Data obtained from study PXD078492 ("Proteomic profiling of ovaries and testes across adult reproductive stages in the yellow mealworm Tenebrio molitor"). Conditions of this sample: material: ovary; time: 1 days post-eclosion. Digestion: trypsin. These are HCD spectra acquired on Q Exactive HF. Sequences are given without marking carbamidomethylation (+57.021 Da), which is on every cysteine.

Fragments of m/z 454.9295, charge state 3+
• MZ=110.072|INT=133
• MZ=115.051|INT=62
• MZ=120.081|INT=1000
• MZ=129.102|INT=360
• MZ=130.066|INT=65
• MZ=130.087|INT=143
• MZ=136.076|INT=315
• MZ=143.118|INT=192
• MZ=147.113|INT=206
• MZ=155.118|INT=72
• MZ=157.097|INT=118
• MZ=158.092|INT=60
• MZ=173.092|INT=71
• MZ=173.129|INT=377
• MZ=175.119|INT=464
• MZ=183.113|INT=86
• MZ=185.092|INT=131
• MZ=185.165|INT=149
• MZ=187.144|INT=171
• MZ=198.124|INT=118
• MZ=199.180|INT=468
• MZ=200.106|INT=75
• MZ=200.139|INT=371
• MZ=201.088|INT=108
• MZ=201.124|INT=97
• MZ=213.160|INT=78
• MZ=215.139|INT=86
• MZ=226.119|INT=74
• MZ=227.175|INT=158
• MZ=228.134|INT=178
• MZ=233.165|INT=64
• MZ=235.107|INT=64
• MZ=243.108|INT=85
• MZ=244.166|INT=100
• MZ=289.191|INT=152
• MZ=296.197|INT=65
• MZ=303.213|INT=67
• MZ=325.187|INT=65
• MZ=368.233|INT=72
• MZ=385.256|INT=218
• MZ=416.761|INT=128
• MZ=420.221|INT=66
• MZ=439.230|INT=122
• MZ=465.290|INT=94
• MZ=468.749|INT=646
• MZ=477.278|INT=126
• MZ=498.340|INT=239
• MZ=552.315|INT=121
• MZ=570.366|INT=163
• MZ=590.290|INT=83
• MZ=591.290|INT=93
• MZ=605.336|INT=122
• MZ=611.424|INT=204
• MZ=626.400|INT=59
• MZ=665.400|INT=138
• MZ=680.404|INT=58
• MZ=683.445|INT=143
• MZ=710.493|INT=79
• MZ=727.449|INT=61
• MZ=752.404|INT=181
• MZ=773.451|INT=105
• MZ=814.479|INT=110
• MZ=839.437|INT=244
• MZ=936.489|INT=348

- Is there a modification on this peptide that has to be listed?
  None.

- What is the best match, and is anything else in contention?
  #1 LLSLPSFQSSKR (very strong)

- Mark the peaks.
  120.081  Imm-F
158.092  y1-NH3
175.119  y1
199.180  a2
227.175  b2
296.197  b3-H2O
303.213  y2
420.221  y7^2
468.749  y8^2
477.278  y4
605.336  y5
752.404  y6
839.437  y7
936.489  y8
Apparently also in the isolation window: EAVILPIR, 2+, precursor 455.79. Ions: b2 201.088, y3 385.256, y4 498.340, y5 611.424, y6 710.493